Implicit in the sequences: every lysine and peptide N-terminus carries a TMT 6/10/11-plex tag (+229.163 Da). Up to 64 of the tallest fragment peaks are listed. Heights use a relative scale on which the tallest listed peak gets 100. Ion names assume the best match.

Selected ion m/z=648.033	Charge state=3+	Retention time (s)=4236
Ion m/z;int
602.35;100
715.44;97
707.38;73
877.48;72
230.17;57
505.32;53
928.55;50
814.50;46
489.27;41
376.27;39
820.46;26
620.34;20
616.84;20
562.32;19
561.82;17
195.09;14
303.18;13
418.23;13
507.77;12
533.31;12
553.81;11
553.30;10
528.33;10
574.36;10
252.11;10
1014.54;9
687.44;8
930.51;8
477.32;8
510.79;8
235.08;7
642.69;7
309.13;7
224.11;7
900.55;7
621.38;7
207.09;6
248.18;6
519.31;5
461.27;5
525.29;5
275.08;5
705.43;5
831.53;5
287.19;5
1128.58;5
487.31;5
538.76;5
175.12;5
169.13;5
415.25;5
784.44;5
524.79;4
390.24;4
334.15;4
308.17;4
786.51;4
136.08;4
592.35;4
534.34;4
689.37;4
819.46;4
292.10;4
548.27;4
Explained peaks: y1 376.27 | y2 505.32 | y3 620.34 | y4 707.38 | y5 820.46 | y6 877.48 | y7 1014.54 | y7++ 507.77 | y8 1128.58 | b1 287.19 | b2 418.23 | b3 489.27 | b4 602.35 | b5 715.44 | b6 814.50 | b7 928.55 | b8++ 533.31 | b9++ 561.82 | y2-H2O 487.31 | y4-H2O 689.37 | b8-NH3++ 524.79 | b9-NH3++ 553.30 | a2 390.24 | a3 461.27 | a4 574.36 | a5 687.44 | a6 786.51 | a7 900.55 | internal HG 195.09 | internal NH-CO 224.11 | internal NH 252.11 | internal HGI 308.17 | internal NHG 309.13 | tag ion 230.17 | b8-NH3++ isotope 525.29 | b9-NH3++ isotope 553.81 | b9++ isotope 562.32
Sequence: GMALLVNHGISDEK
Probability correct: 99%
PTMs: only the fixed ones | Elemental formula: C79[13C]8H146N20[15N]2O25S | Calculated monoisotopic mass: 1941.0759 Da | Matched intensity: 84% | Cleavages seen: 13 of 13

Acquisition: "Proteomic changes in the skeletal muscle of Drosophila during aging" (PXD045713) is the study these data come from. The sample was obtained from Drosophila melanogaster. Experimental condition: run type: fraction series; strain: w1118; material: thorax (skeletal muscle), male; mixed conditions: age 1 week and 8 weeks; fraction: 2. The digesting enzyme was trypsin. Precursors were fragmented using HCD; instrument: Orbitrap Fusion.